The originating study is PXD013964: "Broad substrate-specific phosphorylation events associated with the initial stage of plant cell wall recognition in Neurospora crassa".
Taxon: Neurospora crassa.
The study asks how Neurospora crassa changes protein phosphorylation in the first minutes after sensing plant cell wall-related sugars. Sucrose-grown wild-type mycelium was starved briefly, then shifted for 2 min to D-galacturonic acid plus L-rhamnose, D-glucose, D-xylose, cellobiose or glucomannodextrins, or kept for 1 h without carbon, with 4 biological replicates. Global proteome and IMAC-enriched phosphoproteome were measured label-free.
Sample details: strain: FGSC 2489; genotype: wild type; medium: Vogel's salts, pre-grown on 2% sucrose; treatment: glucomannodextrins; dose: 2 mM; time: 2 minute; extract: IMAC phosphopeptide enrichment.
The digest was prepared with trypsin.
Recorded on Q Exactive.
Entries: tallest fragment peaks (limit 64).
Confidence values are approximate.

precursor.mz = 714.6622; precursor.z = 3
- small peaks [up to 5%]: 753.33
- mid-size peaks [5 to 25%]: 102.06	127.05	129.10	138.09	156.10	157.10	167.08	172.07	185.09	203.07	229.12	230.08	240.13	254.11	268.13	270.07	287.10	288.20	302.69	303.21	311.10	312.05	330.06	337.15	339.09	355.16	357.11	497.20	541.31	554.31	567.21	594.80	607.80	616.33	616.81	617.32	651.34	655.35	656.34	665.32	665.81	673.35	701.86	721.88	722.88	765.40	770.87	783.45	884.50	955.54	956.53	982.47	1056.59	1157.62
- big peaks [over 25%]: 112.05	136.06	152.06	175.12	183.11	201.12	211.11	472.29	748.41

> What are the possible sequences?
EVGNDSPSTTTATKNS[+79.9663]PSLR
Confidence: confident

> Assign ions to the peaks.
102.06 a1 | 175.12 y1 | 201.12 a2 | 211.11 b2-H2O | 229.12 b2 | 268.13 b3-H2O | 287.10 GND internal | 288.20 y2 | 472.29 y4 | 497.20 b5-H2O | 541.31 y5-H3PO4 | 655.35 y6-H3PO4 | 673.35 y13-H3PO4^2 | 721.88 y14-H3PO4^2 | 753.33 y6 | 765.40 y15-H3PO4^2 | 770.87 y14^2 | 783.45 y7-H3PO4 | 884.50 y8-H3PO4 | 955.54 y9-H3PO4 | 982.47 y8 | 1056.59 y10-H3PO4 | 1157.62 y11-H3PO4

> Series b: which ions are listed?
b2.

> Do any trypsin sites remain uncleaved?
1: after K14.

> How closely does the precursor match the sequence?
+0.5 ppm, based on a calculated m/z of 714.6619.